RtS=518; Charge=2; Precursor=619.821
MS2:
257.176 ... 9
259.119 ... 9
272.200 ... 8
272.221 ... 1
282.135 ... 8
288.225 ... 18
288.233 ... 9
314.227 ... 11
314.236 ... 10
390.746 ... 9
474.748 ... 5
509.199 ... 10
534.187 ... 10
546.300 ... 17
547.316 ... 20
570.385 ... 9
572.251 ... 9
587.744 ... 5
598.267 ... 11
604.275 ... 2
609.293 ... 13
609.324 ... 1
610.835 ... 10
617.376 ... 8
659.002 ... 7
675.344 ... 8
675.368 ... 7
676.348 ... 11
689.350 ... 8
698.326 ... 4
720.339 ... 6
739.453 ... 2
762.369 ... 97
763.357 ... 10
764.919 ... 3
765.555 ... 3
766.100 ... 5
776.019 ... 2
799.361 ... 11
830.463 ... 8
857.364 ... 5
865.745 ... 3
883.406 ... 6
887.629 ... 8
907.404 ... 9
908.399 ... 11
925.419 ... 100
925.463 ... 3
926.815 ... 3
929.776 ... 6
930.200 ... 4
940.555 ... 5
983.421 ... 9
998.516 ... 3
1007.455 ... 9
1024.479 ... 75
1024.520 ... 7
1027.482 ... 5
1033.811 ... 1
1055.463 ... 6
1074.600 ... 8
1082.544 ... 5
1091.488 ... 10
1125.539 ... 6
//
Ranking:
#1 LTVYSEEELR: very strong
Calculated monoisotopic mass: 1237.6190 Da
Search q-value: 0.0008
Protein: Pericentriolar material 1 protein (Pcm1, Q9R0L6)
Protein positions: 1974-1983
Species: Mus musculus
Precursor neutral mass: 1237.627 Da
Order taken from the database: E6-R10
Matched peaks: 675.344 y5, 762.369 y6 +S, 925.419 y7 +Y, 1024.479 y8 +V, 1125.539 y9 +T, 907.404 y7-H2O, 908.399 y7-NH3, 1007.455 y8-NH3, 546.300 b5-H2O

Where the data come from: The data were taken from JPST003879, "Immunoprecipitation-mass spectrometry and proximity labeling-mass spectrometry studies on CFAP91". Taxon: Mus musculus. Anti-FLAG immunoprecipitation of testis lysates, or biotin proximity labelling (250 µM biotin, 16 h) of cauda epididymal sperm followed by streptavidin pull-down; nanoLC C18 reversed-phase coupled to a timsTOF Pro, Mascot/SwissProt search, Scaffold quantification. Recorded for this sample: method: nanoLC-MS/MS, timsTOF Pro. Digestion was done with trypsin.